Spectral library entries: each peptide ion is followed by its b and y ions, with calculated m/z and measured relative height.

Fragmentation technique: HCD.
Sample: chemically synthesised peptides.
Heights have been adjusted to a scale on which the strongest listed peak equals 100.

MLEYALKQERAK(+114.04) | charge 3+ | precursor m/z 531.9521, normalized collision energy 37
245.13 21 b2
261.16 14 y1
374.17 13 b3
437.25 22 y6(2+)
488.29 22 y3
493.79 12 y7(2+)
529.31 22 y8(2+)
610.84 22 y9(2+)
617.34 27 y4
675.36 20 y10(2+)
731.90 11 y11(2+)
745.40 100 y5
873.49 93 y6
986.57 49 y7
1057.61 27 y8

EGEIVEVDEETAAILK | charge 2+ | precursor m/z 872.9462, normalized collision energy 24
147.11 5 y1
187.07 4 b2
260.20 17 y2
316.11 59 b3
373.28 10 y3
429.20 37 b4
444.32 9 y4
515.36 6 y5
528.27 32 b5
609.32 1 y11(2+)
616.40 8 y6
657.31 24 b6
658.85 3 y12(2+)
715.39 4 y13(2+)
745.45 9 y7
756.38 14 b7
871.40 3 b8
874.49 13 y8
989.51 67 y9
1000.45 1 b9
1088.58 53 y10
1129.49 2 b10
1217.63 100 y11
1301.57 1 b12
1316.69 62 y12
1372.61 3 b13
1429.78 9 y13
1485.70 2 b14

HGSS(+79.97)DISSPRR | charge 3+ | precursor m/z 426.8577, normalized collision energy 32
175.12 26 y1
195.09 22 b2
214.64 6 y3(2+)
301.67 13 y5(2+)
358.21 100 y6(2+)
415.73 10 y7(2+)
428.27 8 y3
564.14 6 b5
602.34 9 y5

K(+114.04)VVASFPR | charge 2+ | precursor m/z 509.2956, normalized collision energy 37
175.12 9 y1
272.17 8 y2
342.21 3 b2
419.24 4 y3
441.28 3 b3
506.27 12 y4
577.31 38 y5
676.38 100 y6
775.45 27 y7

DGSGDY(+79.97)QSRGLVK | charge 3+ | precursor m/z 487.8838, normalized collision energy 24
147.11 9 y1
173.06 17 b2
260.09 7 b3
515.76 18 y8(2+)
573.27 22 y9(2+)
601.78 100 y10(2+)
608.74 2 b11(2+)
645.30 79 y11(2+)
673.81 34 y12(2+)

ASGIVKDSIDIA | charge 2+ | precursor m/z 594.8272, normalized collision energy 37
159.08 3 b2
203.14 19 y2
216.10 19 b3
329.18 19 b4
428.25 14 b5
550.30 4 b11(2+)
556.35 2 b6
671.37 16 b7
758.40 15 b8
761.40 6 y7
860.47 7 y8
871.49 7 b9
973.56 3 y9
986.52 100 b10

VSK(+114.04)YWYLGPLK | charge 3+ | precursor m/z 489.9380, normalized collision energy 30
147.11 17 y1
179.13 1 y3(2+)
187.11 9 b2
207.64 2 y4(2+)
260.20 4 y2
264.18 3 y5(2+)
345.71 4 y6(2+)
357.25 24 y3
389.70 5 b5(2+)
414.27 100 y4
429.25 5 b3
471.23 3 b6(2+)
527.36 84 y5
641.35 5 y9(2+)
684.87 4 y10(2+)
690.42 60 y6
778.39 18 b5
876.50 16 y7
941.45 14 b6
1039.56 13 y8

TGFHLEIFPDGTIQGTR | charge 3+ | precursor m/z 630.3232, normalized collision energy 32
175.12 12 y1
287.67 4 y5(2+)
333.19 29 y3
343.17 8 b6(2+)
443.20 11 b4
461.25 60 y4
472.74 69 y9(2+)
473.25 35 b8(2+)
546.28 8 y10(2+)
556.29 27 b5
574.33 42 y5
658.32 4 b12(2+)
675.38 13 y6
685.33 88 b6
732.40 79 y7
798.41 100 b7
847.43 73 y8
944.48 92 y9
945.48 96 b8
1214.58 4 b11

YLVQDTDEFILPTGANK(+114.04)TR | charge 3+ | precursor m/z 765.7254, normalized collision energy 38
175.12 5 y1
276.17 3 y2
277.15 17 b2
376.22 3 b3
431.23 1 y7(2+)
479.76 11 y8(2+)
504.28 2 b4
518.30 3 y3
619.31 2 b5
632.35 7 y4
703.38 5 y5
720.36 1 b6
760.41 26 y6
835.38 5 b7
861.45 25 y7
896.45 3 y15(2+)
958.51 100 y8
964.43 5 b8
1071.59 14 y9
1111.49 3 b9
1184.67 4 y10
1331.74 2 y11

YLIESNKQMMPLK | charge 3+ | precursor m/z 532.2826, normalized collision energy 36
147.11 56 y1
260.20 18 y2
277.15 37 b2
357.25 100 y3
488.29 25 y4
538.78 17 y9(2+)
603.30 17 y10(2+)
619.33 25 y5
659.85 20 y11(2+)
716.39 3 y12(2+)
747.39 19 y6
875.48 14 y7
989.53 7 y8
1076.56 31 y9
1205.60 12 y10

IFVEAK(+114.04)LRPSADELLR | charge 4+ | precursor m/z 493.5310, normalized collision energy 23
175.12 9 y1
201.15 5 y3(2+)
261.16 36 b2
265.67 1 y4(2+)
288.20 38 y2
323.18 8 y5(2+)
360.23 6 b3
401.29 40 y3
401.73 2 b6(2+)
419.24 1 b10(3+)
442.92 2 b11(3+)
450.74 4 y8(2+)
471.27 4 y11(3+)
481.26 12 b12(3+)
489.27 23 b4
494.95 11 y12(3+)
524.28 8 b13(3+)
528.79 6 y9(2+)
530.33 23 y4
536.32 5 b8(2+)
537.97 9 y13(3+)
560.31 4 b5
561.97 2 b14(3+)
570.99 100 y14(3+)
585.34 30 y10(2+)
620.01 61 y15(3+)
628.36 3 b10(2+)
645.36 14 y5
663.88 5 b11(2+)
706.40 8 y11(2+)
716.39 3 y6
721.39 21 b12(2+)
741.92 28 y12(2+)
785.91 27 b13(2+)
806.44 34 y13(2+)
842.46 2 b14(2+)
855.98 2 y14(2+)
900.48 9 y8
1071.63 4 b8

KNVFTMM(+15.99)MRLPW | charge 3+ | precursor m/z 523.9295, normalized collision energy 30
205.10 68 y1
243.15 6 b2
295.67 5 b5(2+)
302.15 100 y2
342.21 10 b3
425.21 7 y6(2+)
489.28 15 b4
571.34 19 y4
578.28 72 b9(2+)
590.33 41 b5
634.82 37 b10(2+)
702.38 17 y5
721.37 32 b6
849.41 51 y6
980.45 11 y7

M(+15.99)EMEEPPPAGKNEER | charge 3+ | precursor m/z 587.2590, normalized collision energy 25
175.12 2 y1
277.09 24 b2
304.16 5 y2
408.13 18 b3
450.73 3 y8(2+)
499.26 10 y9(2+)
537.17 7 b4
547.25 3 y4
547.78 100 y10(2+)
612.30 15 y11(2+)
666.21 13 b5
676.83 40 y12(2+)
732.36 3 y6
742.35 58 y13(2+)
763.26 4 b6
803.40 3 y7
806.87 8 y14(2+)
900.45 10 y8
997.51 2 y9
1094.56 2 y10